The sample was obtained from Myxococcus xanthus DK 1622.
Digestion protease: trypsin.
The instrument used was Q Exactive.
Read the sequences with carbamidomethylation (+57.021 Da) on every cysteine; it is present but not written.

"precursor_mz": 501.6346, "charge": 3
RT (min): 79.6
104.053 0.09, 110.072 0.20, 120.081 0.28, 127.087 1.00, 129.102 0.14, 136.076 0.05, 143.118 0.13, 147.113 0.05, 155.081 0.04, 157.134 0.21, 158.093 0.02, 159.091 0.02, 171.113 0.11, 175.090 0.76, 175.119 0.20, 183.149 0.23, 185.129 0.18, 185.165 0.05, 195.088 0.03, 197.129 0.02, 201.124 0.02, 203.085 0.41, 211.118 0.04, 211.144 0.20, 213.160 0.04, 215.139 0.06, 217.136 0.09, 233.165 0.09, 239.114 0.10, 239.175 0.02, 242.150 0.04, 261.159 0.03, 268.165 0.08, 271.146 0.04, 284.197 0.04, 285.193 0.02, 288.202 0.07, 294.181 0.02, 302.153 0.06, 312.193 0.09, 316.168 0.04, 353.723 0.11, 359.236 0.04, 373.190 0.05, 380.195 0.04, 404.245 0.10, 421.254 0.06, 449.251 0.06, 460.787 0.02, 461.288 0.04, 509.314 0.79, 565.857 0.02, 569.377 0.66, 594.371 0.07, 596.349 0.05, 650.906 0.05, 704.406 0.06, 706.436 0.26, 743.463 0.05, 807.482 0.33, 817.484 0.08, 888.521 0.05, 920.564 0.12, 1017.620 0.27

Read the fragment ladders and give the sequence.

Given a precursor m/z of 501.6346 and a charge of 3+, the neutral mass equals 1501.882 Da.

y ladder from the C-terminus, baseline water + proton = 19.018:
y1 175.119: +156.101 = R
y2 288.202: +113.083 = L/I
y3 359.236: +71.034 = A
y5 569.377: +210.141 = a gap, perhaps L/I + P
y6 706.436: +137.059 = H
y7 807.482: +101.046 = T
y8 920.564: +113.082 = L/I
y9 1017.620: +97.056 = P
Gap between the last y ion and the whole peptide (MH+): 485.27 = a gap of unknown composition

b ions read from the N-terminal end; the starting point is a proton (1.007):
b2 203.085: +202.078 = a gap, perhaps A + M, or D + S, or T + T
b3 316.168: +113.083 = L/I
b4 373.190: +57.022 = G

Between the cleavages of b 373.190 and y 1017.620, by the precursor mass: 113.09 = L/I

Putting the steps together: (202.078 Da)LGLPLTH(210.141 Da)ALR. This is not a full sequence. Mass does not tell L from I, so L stands for either.

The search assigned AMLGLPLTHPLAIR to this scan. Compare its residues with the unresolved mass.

202.078 Da is AM, whose residues add up to 202.078.
210.141 Da is PL, whose residues add up to 210.137.
The whole peptide comes to 1501.880 Da, against 1501.882 measured.

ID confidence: high
Annotation: imm(M) 104.053 | imm(H) 110.072 | int. LG-CO 143.118 | int. LA-CO 157.134 | y1-NH3 158.093 | int. LG 171.113 | a2 175.090 | y1 175.119 | int. LP-CO 183.149 | int. LA 185.129 | int. LT-H2O 197.129 | b2 203.085 | int. TH-CO 211.118 | int. LP 211.144 | int. LT 215.139 | int. TH 239.114 | int. GLP 268.165 | int. LGL 284.197 | y5²⁺ 285.193 | y2 288.202 | int. PLT-H2O 294.181 | int. MLG 302.153 | int. PLT 312.193 | b3 316.168 | y6²⁺ 353.723 | y3 359.236 | b4 373.190 | y7²⁺ 404.245 | int. PLTH 449.251 | y8²⁺ 460.787 | y9²⁺ 509.314 | y10²⁺ 565.857 | y5 569.377 | y11²⁺ 594.371 | y12²⁺ 650.906 | y6 706.436 | y7 807.482 | y8 920.564 | y9 1017.620